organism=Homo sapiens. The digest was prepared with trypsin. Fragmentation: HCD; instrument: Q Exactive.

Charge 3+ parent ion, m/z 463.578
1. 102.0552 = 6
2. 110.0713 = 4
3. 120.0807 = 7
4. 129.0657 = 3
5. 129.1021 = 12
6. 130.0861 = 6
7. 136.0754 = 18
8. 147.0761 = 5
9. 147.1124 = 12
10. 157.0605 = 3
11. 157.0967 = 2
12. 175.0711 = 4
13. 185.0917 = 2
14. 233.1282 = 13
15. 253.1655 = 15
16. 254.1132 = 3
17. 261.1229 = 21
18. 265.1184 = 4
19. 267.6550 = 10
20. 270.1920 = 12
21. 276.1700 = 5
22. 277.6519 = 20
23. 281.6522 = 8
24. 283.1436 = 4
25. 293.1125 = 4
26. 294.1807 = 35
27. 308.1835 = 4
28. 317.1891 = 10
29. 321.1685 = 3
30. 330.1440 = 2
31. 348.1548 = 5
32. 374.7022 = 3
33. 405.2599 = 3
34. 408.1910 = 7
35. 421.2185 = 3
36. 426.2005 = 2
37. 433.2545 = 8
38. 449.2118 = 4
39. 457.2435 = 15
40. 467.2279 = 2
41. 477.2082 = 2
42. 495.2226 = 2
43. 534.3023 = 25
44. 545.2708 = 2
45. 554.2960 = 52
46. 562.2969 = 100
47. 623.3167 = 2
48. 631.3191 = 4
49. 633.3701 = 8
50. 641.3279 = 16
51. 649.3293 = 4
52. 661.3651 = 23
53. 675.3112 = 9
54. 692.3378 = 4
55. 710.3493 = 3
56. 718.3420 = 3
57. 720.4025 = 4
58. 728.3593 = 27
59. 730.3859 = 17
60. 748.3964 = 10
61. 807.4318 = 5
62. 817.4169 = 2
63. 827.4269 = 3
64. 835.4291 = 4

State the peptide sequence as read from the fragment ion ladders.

A neutral mass of 1387.712 Da follows from the precursor at m/z 463.578 with charge 3+.

Series: y; read from: C-terminus; start: water plus a proton (19.018):
y1 147.1124: +128.0946 = K
y2 294.1807: +147.0683 = F
y3 457.2435: +163.0628 = Y
y4 554.2960: +97.0525 = P
y5 641.3279: +87.0319 = S
y6 728.3593: +87.0314 = S
y7 827.4269: +99.0676 = V
Spacing between the final y ion and MH+: 561.29 = a gap that this step does not resolve

b series, reading in from the N-terminus, initial value a proton (1.007):
b2 270.1920: +269.1847 = a gap that fits L/I + R (order open)
b3 433.2545: +163.0625 = Y
b4 562.2969: +129.0424 = E
b5 661.3651: +99.0682 = V
b6 748.3964: +87.0313 = S
b7 835.4291: +87.0327 = S

Putting the steps together: {269.1847}YEVSSPYFK. This is not a full sequence.

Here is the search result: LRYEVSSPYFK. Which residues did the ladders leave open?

LR accounts for the 269.1847 gap (calc. 269.185).
Total: 1387.714 Da calculated, 1387.712 Da from the precursor.

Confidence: 99%
Annotation: 102.0552 (Imm-E) | 120.0807 (Imm-F) | 129.1021 (y1-18) | 130.0861 (y1-17) | 136.0754 (Imm-Y) | 147.0761 (internal SS-28) | 147.1124 (y1) | 157.0605 (internal SS-18) | 157.0967 (internal SP-28) | 175.0711 (internal SS) | 185.0917 (internal SP) | 233.1282 (internal PY-28) | 253.1655 (b2-17) | 261.1229 (internal PY) | 265.1184 (internal YE-28) | 270.1920 (b2) | 276.1700 (y2-18) | 277.6519 (y4(2+)) | 281.6522 (b4(2+)) | 293.1125 (internal YE) | 294.1807 (y2) | 321.1685 (y5(2+)) | 330.1440 (internal SPY-18) | 348.1548 (internal SPY) | 374.7022 (b6(2+)) | 405.2599 (a3) | 408.1910 (internal PYF) | 433.2545 (b3) | 449.2118 (internal RYE) | 457.2435 (y3) | 495.2226 (internal SPYF) | 534.3023 (a4) | 545.2708 (b4-17) | 554.2960 (y4) | 562.2969 (b4) | 623.3167 (y5-18) | 633.3701 (a5) | 641.3279 (y5) | 661.3651 (b5) | 710.3493 (y6-18) | 720.4025 (a6) | 728.3593 (y6) | 730.3859 (b6-18) | 748.3964 (b6) | 807.4318 (a7) | 817.4169 (b7-18) | 827.4269 (y7) | 835.4291 (b7)